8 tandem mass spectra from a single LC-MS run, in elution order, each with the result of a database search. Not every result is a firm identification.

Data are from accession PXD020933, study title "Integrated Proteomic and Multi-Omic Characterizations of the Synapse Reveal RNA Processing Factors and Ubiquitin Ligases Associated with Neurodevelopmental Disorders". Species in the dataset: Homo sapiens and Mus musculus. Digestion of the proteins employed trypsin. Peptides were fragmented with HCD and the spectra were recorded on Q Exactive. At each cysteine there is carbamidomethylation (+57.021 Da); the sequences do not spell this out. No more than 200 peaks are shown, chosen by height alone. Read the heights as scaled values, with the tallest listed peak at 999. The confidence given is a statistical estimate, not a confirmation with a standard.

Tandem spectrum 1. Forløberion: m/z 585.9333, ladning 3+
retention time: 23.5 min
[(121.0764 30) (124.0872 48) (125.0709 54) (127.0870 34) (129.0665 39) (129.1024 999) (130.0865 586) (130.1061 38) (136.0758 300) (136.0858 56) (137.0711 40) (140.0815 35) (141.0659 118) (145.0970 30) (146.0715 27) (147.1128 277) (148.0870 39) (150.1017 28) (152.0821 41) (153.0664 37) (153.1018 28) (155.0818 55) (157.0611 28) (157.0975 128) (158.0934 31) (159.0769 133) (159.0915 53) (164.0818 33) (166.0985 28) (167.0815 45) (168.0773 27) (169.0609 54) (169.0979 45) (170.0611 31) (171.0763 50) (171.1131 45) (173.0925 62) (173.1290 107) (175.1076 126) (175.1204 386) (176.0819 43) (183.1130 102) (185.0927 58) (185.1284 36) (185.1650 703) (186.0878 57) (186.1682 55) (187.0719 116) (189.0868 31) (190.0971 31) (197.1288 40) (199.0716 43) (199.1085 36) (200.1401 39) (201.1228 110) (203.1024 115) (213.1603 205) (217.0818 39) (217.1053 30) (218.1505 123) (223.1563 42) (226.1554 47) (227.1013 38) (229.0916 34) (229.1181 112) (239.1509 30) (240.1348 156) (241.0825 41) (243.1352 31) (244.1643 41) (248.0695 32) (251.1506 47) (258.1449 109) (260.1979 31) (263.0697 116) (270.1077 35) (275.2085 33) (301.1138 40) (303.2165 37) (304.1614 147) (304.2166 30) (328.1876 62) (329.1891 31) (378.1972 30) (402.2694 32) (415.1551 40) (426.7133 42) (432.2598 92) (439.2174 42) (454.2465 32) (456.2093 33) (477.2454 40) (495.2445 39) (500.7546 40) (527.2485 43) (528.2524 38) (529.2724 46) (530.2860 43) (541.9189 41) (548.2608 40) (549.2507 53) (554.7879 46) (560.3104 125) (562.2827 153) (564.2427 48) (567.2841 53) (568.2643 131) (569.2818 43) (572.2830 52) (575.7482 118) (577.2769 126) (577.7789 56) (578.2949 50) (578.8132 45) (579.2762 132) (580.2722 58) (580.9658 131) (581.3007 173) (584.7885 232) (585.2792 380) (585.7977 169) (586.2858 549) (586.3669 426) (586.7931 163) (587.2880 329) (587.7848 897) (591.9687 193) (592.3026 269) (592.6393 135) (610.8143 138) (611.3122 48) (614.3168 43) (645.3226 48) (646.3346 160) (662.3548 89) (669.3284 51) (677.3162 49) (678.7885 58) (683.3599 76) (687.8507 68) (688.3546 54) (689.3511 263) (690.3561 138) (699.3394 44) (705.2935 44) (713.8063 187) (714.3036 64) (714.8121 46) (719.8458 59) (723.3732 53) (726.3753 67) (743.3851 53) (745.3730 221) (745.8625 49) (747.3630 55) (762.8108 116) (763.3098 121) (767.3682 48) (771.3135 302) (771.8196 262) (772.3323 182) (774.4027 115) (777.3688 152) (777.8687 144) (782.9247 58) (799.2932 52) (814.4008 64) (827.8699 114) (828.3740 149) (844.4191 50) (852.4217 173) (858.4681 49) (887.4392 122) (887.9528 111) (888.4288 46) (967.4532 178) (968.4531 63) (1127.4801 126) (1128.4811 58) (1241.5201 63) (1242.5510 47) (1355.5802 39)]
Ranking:
1. VLDANNCDYEQKER selected as M+2: near certain
Identified fragments: 136.0758: imm Y; 158.0934: y1-NH3; 175.1204: y1; 185.1650: a2; 186.1682: a2 isotope; 213.1603: b2; 301.1138: internal DAN; 304.1614: y2; 328.1876: b3; 329.1891: b3 isotope; 415.1551: internal DANN; 426.7133: y6(2+); 432.2598: y3; 560.3104: y4; 564.2427: y8(2+); 689.3511: y5; 690.3561: y5 isotope; 705.2935: y11-NH3(2+); 713.8063: y11(2+); 714.3036: y11(2+) isotope; 762.8108: y12-NH3(2+); 763.3098: y12-NH3(2+) isotope; 771.3135: y12(2+); 771.8196: y12(2+) isotope; 827.8699: y13(2+); 828.3740: y13(2+) isotope; 852.4217: y6; 967.4532: y7; 968.4531: y7 isotope; 1127.4801: y8; 1128.4811: y8 isotope; 1241.5201: y9; 1355.5802: y10

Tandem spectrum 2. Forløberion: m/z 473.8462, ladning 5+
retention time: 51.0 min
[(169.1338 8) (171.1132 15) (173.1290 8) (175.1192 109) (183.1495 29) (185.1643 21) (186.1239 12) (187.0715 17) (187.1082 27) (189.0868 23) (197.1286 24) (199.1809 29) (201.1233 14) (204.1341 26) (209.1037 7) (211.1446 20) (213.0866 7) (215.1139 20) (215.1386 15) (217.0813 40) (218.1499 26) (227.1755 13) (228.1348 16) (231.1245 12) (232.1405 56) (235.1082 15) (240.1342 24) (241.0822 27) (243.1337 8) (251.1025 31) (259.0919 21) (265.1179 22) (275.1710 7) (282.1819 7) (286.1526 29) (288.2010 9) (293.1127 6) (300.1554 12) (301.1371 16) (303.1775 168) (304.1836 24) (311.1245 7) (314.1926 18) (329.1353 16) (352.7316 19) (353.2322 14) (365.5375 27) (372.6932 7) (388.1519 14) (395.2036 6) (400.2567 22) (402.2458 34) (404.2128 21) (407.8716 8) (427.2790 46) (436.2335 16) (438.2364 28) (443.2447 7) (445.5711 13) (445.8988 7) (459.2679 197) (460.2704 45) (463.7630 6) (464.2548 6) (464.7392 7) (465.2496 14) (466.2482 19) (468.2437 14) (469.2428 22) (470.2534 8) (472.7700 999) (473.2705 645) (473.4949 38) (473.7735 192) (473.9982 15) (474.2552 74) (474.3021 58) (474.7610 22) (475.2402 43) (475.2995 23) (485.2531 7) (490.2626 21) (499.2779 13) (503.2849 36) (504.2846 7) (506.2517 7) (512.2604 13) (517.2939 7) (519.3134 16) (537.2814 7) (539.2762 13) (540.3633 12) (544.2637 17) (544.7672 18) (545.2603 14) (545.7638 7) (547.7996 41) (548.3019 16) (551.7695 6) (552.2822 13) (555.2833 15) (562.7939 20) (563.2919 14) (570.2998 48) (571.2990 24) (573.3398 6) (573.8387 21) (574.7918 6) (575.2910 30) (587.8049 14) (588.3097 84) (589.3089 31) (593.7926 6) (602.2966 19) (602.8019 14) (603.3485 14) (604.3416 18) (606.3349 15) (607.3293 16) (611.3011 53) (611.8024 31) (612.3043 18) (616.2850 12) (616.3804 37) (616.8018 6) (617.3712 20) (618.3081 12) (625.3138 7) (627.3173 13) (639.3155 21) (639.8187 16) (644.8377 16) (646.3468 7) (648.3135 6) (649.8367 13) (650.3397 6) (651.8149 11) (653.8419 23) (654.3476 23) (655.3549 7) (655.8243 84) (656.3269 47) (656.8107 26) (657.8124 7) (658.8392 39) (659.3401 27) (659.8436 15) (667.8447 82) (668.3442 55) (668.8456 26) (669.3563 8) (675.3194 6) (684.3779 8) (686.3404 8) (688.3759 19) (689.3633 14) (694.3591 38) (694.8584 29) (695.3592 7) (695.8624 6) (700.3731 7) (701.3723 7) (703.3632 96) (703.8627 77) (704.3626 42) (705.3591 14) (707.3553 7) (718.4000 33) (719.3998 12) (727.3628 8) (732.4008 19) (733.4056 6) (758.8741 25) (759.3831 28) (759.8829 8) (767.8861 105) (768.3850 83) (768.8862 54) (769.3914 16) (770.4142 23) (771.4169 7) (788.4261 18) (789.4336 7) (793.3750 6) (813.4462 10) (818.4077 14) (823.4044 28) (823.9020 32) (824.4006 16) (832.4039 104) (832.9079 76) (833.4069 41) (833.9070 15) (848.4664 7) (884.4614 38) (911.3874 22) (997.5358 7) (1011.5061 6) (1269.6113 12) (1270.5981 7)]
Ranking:
1. EKHAAEVARDNLAEELEGVAGR selected as M+1: near certain
Identified fragments: 171.1132: internal VA; 175.1192: y1; 187.0715: internal EG; 209.1037: internal HA; 215.1139: y2-NH3; 215.1386: internal EL-CO; 228.1348: internal NL; 232.1405: y2; 240.1342: b2-H2O; 241.0822: internal EE-H2O; 243.1337: internal EL; 259.0919: internal EE; 286.1526: y3-NH3; 300.1554: internal AEV; 303.1775: y3; 304.1836: y3 isotope; 395.2036: b3; 402.2458: y4; 407.8716: b11(3+); 445.5711: b12(3+); 459.2679: y5; 460.2704: y5 isotope; 469.2428: b13(3+); 512.2604: b14(3+); 537.2814: b5; 570.2998: y6-H2O; 571.2990: y6-H2O isotope; 588.3097: y6; 589.3089: y6 isotope; 602.2966: b11-H2O(2+); 602.8019: b11-H2O(2+) isotope; 611.3011: b11(2+); 611.8024: b11(2+) isotope; 612.3043: b11(2+) 2nd isotope; 648.3135: b6-H2O; 658.8392: b12-H2O(2+); 659.3401: b12-H2O(2+) isotope; 659.8436: b12-H2O(2+) 2nd isotope; 667.8447: b12(2+); 668.3442: b12(2+) isotope; 668.8456: b12(2+) 2nd isotope; 694.3591: b13-H2O(2+); 694.8584: b13-H2O(2+) isotope; 695.3592: b13-H2O(2+) 2nd isotope; 695.8624: b13-H2O(2+) 3rd isotope; 703.3632: b13(2+); 703.8627: b13(2+) isotope; 704.3626: b13(2+) 2nd isotope; 758.8741: b14-H2O(2+); 767.8861: b14(2+); 768.3850: b14(2+) isotope; 768.8862: b14(2+) 2nd isotope; 769.3914: b14(2+) 3rd isotope; 818.4077: b8-H2O; 823.4044: b15-H2O(2+); 823.9020: b15-NH3(2+); 824.4006: b15-NH3(2+) isotope; 832.4039: b15(2+); 832.9079: b15(2+) isotope; 833.4069: b15(2+) 2nd isotope; 833.9070: b15(2+) 3rd isotope

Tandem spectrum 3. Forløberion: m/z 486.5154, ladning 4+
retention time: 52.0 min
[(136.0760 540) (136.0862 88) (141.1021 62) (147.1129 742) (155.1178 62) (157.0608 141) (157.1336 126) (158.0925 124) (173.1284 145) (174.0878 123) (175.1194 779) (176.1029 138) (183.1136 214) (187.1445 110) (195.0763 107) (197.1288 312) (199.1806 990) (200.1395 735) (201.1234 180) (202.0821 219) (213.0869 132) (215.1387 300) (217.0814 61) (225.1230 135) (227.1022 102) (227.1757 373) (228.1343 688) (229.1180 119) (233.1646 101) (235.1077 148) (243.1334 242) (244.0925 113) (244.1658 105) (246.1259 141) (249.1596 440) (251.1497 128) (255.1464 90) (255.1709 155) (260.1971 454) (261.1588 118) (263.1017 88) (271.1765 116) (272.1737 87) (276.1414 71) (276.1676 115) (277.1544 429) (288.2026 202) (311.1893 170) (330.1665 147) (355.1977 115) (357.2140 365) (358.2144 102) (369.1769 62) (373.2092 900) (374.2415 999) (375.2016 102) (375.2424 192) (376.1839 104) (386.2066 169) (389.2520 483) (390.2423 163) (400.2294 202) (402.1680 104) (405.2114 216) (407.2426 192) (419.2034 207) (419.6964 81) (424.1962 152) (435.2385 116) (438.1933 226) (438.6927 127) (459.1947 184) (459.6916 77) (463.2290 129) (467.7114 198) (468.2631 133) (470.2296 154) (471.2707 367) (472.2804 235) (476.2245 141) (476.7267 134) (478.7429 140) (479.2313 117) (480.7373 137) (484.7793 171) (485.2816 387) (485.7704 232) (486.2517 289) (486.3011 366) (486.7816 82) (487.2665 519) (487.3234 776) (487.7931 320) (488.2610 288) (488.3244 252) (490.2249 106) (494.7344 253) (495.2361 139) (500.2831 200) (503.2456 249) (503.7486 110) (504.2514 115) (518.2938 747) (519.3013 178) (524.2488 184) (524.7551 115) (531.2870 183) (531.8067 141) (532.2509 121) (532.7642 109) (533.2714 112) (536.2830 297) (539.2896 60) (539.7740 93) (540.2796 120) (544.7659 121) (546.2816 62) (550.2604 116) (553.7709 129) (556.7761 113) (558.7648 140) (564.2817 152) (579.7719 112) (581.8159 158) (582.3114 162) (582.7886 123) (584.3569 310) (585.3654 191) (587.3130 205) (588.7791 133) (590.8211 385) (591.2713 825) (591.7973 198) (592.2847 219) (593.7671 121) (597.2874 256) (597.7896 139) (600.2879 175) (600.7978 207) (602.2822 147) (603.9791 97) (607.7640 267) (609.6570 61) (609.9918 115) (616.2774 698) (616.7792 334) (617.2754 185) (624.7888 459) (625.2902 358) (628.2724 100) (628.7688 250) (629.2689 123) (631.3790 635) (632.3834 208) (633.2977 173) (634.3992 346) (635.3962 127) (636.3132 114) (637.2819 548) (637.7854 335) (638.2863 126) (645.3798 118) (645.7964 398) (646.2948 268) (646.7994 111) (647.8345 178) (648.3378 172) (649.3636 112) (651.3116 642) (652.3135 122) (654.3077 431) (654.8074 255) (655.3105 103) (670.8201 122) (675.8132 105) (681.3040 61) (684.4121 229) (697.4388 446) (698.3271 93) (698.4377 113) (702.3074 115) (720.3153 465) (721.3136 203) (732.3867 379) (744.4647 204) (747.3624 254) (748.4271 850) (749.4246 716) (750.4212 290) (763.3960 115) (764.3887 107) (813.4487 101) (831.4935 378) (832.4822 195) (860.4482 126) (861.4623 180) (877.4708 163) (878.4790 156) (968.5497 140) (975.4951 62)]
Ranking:
1. (fo)-KHLEINPDHSIIETLR: likely
2. K(fo)HLEINPDHSIIETLR: long shot
Identified fragments (first sequence): 158.0925: y1-NH3; 175.1194: y1; 271.1765: y2-NH3; 276.1414: b2-H2O; 288.2026: y2; 373.2092: b6-H2O(2+); 389.2520: y3; 407.2426: b3; 484.7793: y8(2+); 500.2831: y4-H2O; 518.2938: y4; 519.3013: y4 isotope; 536.2830: b4; 550.2604: internal PDHSI; 556.7761: b9(2+); 581.8159: y10-H2O(2+); 582.3114: y10-NH3(2+); 590.8211: y10(2+); 600.2879: b10(2+); 631.3790: y5; 632.3834: y5 isotope; 647.8345: y11(2+); 648.3378: y11(2+) isotope; 649.3636: b5; 744.4647: y6; 831.4935: y7; 968.5497: y8; 975.4951: b8

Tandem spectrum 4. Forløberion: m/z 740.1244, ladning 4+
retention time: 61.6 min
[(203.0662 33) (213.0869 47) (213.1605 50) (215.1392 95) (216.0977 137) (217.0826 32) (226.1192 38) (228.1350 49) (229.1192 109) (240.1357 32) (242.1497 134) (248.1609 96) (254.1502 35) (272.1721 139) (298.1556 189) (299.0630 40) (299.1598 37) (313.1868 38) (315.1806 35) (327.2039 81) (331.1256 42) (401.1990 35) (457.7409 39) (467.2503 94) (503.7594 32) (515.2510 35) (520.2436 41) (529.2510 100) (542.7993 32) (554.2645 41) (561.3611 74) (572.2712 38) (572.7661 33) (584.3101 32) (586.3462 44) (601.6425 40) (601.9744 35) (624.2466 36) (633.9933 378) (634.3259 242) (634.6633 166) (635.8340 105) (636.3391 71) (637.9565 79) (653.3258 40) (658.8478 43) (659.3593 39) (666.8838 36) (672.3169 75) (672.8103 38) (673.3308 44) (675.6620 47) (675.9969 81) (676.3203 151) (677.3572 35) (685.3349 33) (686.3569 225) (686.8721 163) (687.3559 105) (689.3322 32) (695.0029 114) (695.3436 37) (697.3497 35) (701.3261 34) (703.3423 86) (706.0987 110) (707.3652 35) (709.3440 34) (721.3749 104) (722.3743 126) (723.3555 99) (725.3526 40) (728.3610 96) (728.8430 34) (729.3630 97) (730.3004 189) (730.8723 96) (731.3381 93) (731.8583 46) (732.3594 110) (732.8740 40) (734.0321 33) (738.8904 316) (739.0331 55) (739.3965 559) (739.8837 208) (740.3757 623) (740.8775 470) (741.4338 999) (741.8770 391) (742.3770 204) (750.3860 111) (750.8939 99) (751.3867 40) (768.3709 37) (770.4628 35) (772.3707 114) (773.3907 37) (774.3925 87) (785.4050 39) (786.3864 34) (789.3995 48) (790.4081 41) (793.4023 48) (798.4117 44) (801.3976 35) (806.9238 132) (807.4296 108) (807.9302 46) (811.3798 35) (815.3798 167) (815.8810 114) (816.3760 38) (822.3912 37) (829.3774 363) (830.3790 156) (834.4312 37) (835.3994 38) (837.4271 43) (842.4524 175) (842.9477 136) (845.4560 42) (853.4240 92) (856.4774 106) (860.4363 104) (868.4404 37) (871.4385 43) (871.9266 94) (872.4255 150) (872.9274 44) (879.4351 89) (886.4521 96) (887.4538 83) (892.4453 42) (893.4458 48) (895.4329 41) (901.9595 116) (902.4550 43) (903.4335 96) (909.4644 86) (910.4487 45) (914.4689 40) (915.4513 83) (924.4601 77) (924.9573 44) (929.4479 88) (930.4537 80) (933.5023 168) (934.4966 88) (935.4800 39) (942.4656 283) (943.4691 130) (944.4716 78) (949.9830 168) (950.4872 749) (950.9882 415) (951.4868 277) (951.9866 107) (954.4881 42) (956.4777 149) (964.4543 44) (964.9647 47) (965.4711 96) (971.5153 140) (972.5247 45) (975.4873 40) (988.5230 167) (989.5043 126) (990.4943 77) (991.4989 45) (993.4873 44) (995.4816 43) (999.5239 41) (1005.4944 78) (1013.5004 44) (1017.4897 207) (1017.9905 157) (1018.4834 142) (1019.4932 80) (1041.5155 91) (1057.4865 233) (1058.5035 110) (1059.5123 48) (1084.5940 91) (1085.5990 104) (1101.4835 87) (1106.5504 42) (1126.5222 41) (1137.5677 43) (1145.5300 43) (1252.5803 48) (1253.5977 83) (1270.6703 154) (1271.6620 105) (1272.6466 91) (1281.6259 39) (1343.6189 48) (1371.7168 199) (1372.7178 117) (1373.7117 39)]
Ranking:
1. GAGGSREDVLDSQALQTGELDSAHSLLTK selected as M+2: near certain
Identified fragments: 248.1609: y2; 313.1868: internal QAL; 331.1256: internal DSQ; 520.2436: b11-H2O(2+); 529.2510: b11(2+); 542.7993: y10(2+); 561.3611: y5; 635.8340: y12(2+); 636.3391: y12(2+) isotope; 672.3169: b14(2+); 677.3572: y13-H2O(2+); 686.3569: y13(2+); 728.8430: b15(2+); 730.3004: b8; 750.3860: y14(2+); 750.8939: y14(2+) isotope; 798.4117: y15-NH3(2+); 806.9238: y15(2+); 807.4296: y15(2+) isotope; 807.9302: y15(2+) 2nd isotope; 811.3798: b9-H2O; 829.3774: b9; 830.3790: b9 isotope; 842.4524: y16(2+); 842.9477: y16(2+) isotope; 856.4774: y8; 871.9266: b18(2+); 872.4255: b18(2+) isotope; 872.9274: b18(2+) 2nd isotope; 903.4335: b27(3+); 914.4689: a10; 924.4601: b10-H2O; 942.4656: b10; 943.4691: b10 isotope; 944.4716: b10 2nd isotope; 949.9830: y18(2+); 950.4872: y18(2+) isotope; 950.9882: y18(2+) 2nd isotope; 951.4868: y18(2+) 3rd isotope; 954.4881: y9-NH3; 971.5153: y9; 972.5247: y9 isotope; 1057.4865: b11; 1084.5940: y10; 1085.5990: y10 isotope; 1126.5222: b12-H2O; 1270.6703: y12; 1343.6189: b14; 1371.7168: y13; 1372.7178: y13 isotope; 1373.7117: y13 2nd isotope

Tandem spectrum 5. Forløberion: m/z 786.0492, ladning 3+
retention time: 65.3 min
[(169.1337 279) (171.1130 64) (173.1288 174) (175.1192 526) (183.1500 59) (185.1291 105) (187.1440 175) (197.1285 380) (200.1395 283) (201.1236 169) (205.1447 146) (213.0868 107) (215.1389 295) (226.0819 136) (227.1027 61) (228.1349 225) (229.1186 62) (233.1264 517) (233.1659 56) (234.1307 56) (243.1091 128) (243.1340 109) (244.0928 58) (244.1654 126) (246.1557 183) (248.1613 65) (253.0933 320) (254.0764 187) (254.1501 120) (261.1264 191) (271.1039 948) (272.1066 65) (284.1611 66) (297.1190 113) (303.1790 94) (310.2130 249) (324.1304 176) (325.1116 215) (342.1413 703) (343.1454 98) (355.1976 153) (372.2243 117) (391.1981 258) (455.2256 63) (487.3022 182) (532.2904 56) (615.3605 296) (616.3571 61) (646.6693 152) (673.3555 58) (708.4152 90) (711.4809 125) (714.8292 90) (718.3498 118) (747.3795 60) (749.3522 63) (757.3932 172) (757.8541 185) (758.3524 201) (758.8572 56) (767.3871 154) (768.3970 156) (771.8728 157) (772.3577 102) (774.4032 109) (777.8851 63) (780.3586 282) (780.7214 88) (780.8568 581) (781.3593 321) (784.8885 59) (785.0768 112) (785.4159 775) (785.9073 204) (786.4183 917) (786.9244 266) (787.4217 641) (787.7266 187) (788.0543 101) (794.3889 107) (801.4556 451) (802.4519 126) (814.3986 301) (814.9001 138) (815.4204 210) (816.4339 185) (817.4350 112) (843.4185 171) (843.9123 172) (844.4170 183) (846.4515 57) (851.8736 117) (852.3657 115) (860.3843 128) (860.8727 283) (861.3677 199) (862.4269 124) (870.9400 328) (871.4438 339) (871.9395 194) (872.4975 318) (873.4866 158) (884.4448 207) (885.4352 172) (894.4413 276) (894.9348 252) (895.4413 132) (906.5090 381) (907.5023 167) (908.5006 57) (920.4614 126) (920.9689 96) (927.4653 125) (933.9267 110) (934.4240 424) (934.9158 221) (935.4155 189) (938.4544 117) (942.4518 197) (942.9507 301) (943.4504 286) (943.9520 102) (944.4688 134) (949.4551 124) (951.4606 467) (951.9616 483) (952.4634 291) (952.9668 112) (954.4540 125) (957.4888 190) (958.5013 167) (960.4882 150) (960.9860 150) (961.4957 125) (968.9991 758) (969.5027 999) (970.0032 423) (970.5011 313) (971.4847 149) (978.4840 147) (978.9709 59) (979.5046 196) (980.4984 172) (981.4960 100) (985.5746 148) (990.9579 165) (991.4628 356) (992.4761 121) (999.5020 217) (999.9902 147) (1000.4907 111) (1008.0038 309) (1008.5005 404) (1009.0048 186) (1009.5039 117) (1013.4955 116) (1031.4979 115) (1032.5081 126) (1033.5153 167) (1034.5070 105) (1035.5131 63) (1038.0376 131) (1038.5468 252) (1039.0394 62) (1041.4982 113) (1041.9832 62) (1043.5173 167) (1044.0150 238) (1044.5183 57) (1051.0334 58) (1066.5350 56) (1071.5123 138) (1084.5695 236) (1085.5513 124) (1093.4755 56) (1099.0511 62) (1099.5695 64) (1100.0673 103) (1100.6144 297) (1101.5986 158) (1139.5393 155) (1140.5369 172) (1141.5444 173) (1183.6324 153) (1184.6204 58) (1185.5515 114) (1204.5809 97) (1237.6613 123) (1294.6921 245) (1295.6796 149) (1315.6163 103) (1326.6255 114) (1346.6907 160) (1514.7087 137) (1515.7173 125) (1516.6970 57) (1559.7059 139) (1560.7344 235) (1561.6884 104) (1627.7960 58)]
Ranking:
1. (fo)-NQALNTDNYGHDLASVQALQR: likely
Identified fragments: 175.1192: y1; 243.1091: a2; 253.0933: b2-H2O; 254.0764: b2-NH3; 271.1039: b2; 272.1066: b2 isotope; 303.1790: y2; 324.1304: b3-H2O; 325.1116: b3-NH3; 342.1413: b3; 343.1454: b3 isotope; 455.2256: b4; 487.3022: y4; 615.3605: y5; 777.8851: y14-NH3(2+); 801.4556: y7; 802.4519: y7 isotope; 872.4975: y8; 885.4352: y16-H2O(2+); 894.4413: y16(2+); 942.4518: y17-H2O(2+); 942.9507: y17-NH3(2+); 943.4504: y17-NH3(2+) isotope; 943.9520: y17-NH3(2+) 2nd isotope; 951.4606: y17(2+); 951.9616: y17(2+) isotope; 952.4634: y17(2+) 2nd isotope; 952.9668: y17(2+) 3rd isotope; 985.5746: y9; 999.5020: y18-NH3(2+); 1008.0038: y18(2+); 1008.5005: y18(2+) isotope; 1009.0048: y18(2+) 2nd isotope; 1009.5039: y18(2+) 3rd isotope; 1043.5173: y19(2+); 1044.0150: y19(2+) isotope; 1044.5183: y19(2+) 2nd isotope; 1099.0511: y20-NH3(2+); 1100.6144: y10; 1237.6613: y11; 1294.6921: y12

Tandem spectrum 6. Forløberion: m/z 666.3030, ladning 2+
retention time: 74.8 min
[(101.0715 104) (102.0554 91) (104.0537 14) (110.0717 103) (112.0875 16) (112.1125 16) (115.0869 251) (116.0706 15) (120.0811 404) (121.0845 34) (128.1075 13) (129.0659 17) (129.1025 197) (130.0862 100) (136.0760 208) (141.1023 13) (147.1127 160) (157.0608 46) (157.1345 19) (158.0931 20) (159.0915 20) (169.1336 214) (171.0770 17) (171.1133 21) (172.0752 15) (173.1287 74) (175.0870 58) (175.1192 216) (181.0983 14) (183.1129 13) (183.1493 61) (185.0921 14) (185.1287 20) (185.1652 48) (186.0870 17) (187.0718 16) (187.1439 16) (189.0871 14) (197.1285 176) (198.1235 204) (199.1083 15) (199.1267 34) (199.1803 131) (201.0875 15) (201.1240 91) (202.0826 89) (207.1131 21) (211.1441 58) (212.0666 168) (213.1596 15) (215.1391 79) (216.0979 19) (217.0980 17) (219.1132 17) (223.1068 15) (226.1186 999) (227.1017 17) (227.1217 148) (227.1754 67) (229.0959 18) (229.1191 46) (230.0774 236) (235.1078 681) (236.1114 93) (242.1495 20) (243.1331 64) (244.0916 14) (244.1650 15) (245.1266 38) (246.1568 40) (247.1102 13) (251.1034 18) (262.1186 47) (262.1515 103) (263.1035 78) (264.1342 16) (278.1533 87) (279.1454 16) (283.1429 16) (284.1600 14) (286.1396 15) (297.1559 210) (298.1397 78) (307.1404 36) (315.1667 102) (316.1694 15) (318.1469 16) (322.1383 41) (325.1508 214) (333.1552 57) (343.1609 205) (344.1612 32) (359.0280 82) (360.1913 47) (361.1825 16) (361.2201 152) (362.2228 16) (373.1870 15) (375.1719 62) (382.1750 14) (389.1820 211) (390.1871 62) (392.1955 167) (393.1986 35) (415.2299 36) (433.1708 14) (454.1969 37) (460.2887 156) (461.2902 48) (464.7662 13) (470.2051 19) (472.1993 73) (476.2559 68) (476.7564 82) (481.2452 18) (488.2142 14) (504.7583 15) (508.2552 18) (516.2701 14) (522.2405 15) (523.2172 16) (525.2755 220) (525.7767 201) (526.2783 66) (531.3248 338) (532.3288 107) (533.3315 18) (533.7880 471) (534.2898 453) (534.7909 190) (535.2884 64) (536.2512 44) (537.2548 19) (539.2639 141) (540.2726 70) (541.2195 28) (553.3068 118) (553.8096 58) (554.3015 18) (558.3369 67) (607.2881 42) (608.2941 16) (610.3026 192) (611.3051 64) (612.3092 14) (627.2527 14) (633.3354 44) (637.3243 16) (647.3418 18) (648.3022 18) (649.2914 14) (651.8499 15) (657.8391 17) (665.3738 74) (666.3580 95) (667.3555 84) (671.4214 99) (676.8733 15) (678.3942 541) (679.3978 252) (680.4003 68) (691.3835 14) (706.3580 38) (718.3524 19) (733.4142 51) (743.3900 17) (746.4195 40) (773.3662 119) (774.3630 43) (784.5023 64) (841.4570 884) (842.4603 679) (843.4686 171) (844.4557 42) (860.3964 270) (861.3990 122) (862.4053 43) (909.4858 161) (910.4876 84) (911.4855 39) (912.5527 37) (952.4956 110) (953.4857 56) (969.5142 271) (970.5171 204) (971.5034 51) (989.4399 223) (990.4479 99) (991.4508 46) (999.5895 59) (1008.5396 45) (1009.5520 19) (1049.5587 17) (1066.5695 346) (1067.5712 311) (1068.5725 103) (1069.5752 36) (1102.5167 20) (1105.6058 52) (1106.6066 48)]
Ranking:
1. (fo)-NSLESYAFNMK: likely
2. NS(fo)LESYAFNMK: long shot
Identified fragments (first sequence): 102.0554: imm E; 104.0537: imm M; 120.0811: imm F; 121.0845: imm F isotope; 129.1025: y1-H2O; 130.0862: y1-NH3; 136.0760: imm Y; 147.1127: y1; 202.0826: a2; 212.0666: b2-H2O; 230.0774: b2; 278.1533: y2; 315.1667: a3; 316.1694: a3 isotope; 322.1383: internal SYA; 325.1508: b3-H2O; 333.1552: internal AFN; 343.1609: b3; 344.1612: b3 isotope; 375.1719: y3-NH3; 382.1750: internal YAF; 392.1955: y3; 393.1986: y3 isotope; 454.1969: b4-H2O; 472.1993: b4; 522.2405: y4-NH3; 539.2639: y4; 541.2195: b5-H2O; 610.3026: y5; 611.3051: y5 isotope; 612.3092: y5 2nd isotope; 773.3662: y6; 774.3630: y6 isotope; 860.3964: y7; 861.3990: y7 isotope; 862.4053: y7 2nd isotope; 989.4399: y8; 990.4479: y8 isotope; 991.4508: y8 2nd isotope; 1102.5167: y9

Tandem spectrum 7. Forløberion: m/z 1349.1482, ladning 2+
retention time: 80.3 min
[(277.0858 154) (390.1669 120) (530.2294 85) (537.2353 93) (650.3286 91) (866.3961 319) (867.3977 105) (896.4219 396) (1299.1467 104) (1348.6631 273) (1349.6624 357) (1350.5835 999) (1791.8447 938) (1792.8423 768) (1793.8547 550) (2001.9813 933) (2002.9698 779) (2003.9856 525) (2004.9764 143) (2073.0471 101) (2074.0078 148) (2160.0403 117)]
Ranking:
1. IM(ox)EFSAPLPLENETEISESGMTVR selected as M+1: very likely
Identified fragments: 277.0858: internal M(ox)E; 390.1669: b3; 537.2353: b4; 650.3286: y6; 866.3961: y8; 867.3977: y8 isotope; 896.4219: y16(2+); 1791.8447: y16; 1792.8423: y16 isotope; 1793.8547: y16 2nd isotope; 2001.9813: y18; 2002.9698: y18 isotope; 2003.9856: y18 2nd isotope; 2004.9764: y18 3rd isotope; 2160.0403: y20

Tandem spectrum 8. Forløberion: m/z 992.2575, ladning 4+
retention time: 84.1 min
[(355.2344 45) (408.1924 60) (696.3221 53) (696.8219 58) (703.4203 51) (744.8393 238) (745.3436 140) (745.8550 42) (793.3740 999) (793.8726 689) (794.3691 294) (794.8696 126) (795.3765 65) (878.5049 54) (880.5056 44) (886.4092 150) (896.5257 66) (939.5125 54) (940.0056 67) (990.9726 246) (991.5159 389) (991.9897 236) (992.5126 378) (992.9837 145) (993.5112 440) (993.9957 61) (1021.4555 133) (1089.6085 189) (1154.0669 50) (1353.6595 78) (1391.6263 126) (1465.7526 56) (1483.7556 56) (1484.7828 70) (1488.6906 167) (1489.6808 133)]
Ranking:
1. QLLQTVNVPIIDGAKEVSSLEGSPPPCLGQEEAVCTK selected as M+2: toss-up
Identified fragments: 355.2344: b3; 408.1924: y3; 696.3221: y12(2+); 696.8219: y12(2+) isotope; 744.8393: y13(2+); 745.3436: y13(2+) isotope; 793.3740: y14(2+); 793.8726: y14(2+) isotope; 794.3691: y14(2+) 2nd isotope; 794.8696: y14(2+) 3rd isotope; 878.5049: b8-H2O; 896.5257: b8; 1021.4555: y9; 1391.6263: y12; 1488.6906: y13